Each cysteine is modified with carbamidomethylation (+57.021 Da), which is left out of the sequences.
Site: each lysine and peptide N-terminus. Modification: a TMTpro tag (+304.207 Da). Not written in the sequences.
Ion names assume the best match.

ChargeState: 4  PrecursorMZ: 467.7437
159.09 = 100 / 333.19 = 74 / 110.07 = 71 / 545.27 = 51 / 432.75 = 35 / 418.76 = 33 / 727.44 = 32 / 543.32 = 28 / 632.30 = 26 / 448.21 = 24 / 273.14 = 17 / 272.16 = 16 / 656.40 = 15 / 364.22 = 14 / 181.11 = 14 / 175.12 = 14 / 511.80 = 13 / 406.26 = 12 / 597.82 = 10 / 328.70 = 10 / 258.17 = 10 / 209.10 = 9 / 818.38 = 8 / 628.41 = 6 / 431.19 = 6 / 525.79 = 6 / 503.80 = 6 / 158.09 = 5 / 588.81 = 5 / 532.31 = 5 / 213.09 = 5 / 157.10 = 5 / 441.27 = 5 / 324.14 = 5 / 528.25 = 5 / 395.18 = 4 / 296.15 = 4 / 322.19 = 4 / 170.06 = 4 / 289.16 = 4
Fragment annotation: 175.12 (y1+ +R), 333.19 (y3+ +GT), 448.21 (y4+ +D), 545.27 (y5+ +P), 273.14 (y5++), 632.30 (y6+ +S), 818.38 (y7+ +W), 406.26 (b1+ +T), 543.32 (b2+ +H), 272.16 (b2++), 656.40 (b3+ +I), 328.70 (b3++), 727.44 (b4+ +A), 364.22 (b4++), 432.75 (b5++ +H), 525.79 (b6++ +W), 158.09 (y1-NH3+), 431.19 (y4-NH3+), 628.41 (a3+), 181.11 (internal-AH-CO), 209.10 (internal-AH), 213.09 (internal-PD), 296.15 (internal-HW-CO), 322.19 (internal-HIA), 324.14 (internal-HW), 395.18 (internal-AHW), 110.07 (Imm-H), 159.09 (Imm-W)
Best candidate: THIAHWWSPDGTR
Reliability: 99%
PTMs: only the fixed ones
Bonds covered: 11 of 12
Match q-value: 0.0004
Organism: Homo sapiens
Precursor neutral mass: 1866.946 Da
Order taken from the database: G11-T12

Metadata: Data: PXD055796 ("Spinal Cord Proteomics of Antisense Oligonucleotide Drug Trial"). In terms of species, the sample is from Homo sapiens. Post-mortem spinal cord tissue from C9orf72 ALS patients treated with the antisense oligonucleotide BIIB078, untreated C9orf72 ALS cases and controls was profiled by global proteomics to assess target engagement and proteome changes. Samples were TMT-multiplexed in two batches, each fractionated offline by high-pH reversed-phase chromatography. Sample details: run type: fraction series; material: spinal cord tissue; extract: high-pH reversed-phase peptide fraction; fraction: 05. The sample was digested using trypsin. The fragmentation method was HCD, and the measurements were made on Orbitrap Astral.